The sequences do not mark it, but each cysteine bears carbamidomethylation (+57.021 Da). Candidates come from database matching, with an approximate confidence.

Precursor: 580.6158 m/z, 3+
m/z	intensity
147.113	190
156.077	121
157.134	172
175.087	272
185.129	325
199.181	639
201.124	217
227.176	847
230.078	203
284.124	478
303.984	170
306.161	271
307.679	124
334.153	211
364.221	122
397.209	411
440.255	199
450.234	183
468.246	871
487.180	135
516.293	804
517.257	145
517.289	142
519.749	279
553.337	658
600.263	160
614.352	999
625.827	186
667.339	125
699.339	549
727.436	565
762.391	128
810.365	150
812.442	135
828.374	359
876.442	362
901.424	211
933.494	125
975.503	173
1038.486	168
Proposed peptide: GGDLM(+15.99)LVHYEGYLEK
Chance of being right: 90%
Modifications: oxidation on M5
Elemental formula: C78H118N18O25S
Calculated monoisotopic mass: 1738.8236 Da
Bond coverage: 6 of 14
Fragment assignments:
147.113,y1
230.078,b3
519.749,y8(2+)
625.827,y10(2+)
667.339,y11-64(2+)
699.339,y11(2+)
901.424,y7
1038.486,y8

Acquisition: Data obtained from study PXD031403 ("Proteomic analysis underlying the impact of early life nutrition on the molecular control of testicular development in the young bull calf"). The sample was sourced from Bos taurus. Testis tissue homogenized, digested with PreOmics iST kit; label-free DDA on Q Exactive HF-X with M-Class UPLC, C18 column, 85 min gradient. Digestion: trypsin. Which fragmentation method? HCD.